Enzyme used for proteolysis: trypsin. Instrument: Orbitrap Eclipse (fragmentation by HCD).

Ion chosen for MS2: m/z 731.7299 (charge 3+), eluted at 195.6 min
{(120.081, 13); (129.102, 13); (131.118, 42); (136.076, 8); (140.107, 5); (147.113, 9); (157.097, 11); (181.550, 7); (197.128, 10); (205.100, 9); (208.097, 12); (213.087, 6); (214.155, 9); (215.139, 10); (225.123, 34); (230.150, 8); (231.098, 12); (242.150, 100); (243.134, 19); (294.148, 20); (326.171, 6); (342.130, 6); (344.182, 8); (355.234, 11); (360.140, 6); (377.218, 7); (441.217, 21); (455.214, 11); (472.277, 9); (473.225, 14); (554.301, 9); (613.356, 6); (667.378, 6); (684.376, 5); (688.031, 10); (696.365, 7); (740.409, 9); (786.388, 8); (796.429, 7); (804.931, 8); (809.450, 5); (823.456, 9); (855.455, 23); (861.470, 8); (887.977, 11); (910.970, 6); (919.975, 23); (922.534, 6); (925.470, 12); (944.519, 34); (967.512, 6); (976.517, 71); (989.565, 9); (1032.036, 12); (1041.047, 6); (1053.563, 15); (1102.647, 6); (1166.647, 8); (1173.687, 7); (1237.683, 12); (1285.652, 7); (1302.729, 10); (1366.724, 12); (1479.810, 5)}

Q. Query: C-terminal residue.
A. Lysine, symbol K.

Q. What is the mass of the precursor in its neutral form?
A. Computed: 2192.168 Da. Method: (m/z − 1.00728) × 3.

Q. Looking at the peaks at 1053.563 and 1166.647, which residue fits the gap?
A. Observed 113.084, residue mass 113.084, matched to leucine or isoleucine (L/I).

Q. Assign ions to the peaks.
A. 242.150 b2, 976.517 y16^2+, 225.123 b2-NH3, 944.519 y16-CH4SO^2+, 855.455 y14^2+, 919.975 y15^2+, 441.217 y3, 294.148 y2, 243.134 LE internal, 1053.563 y8, 473.225 LETE internal, 129.102 y1-H2O, 120.081 immonium F, 1032.036 y17-NH3^2+, 925.470 y7, 231.098 ET internal, 1237.683 y10, 1366.724 y11, 355.234 b3, 887.977 y15-CH4SO^2+, 215.139 LE-CO internal, 1302.729 y11-CH4SO, 823.456 y14-CH4SO^2+, 214.155 a2, 989.565 y8-CH4SO, 740.409 y12^2+, 147.113 y1, 554.301 y4, 344.182 LET internal, 804.931 y13^2+, 230.150 y2-CH4SO, 1166.647 y9, 861.470 y7-CH4SO, 1173.687 y10-CH4SO, 377.218 y3-CH4SO, 796.429 y6, 667.378 y5, 910.970 y15-H2O^2+, 326.171 LET-H2O internal, 967.512 y16-H2O^2+, 360.140 ETE internal, 342.130 ETE-H2O internal, 1102.647 y9-CH4SO, 213.087 ET-H2O internal, 1479.810 y12

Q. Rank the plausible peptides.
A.
#1 LQLETEIEALKEELLFM[Oxidation]K	firm

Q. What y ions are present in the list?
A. y1, y2, y3, y4, y5, y6, y7, y8, y9, y10, y11, y12, y13, y14, y15 and y16.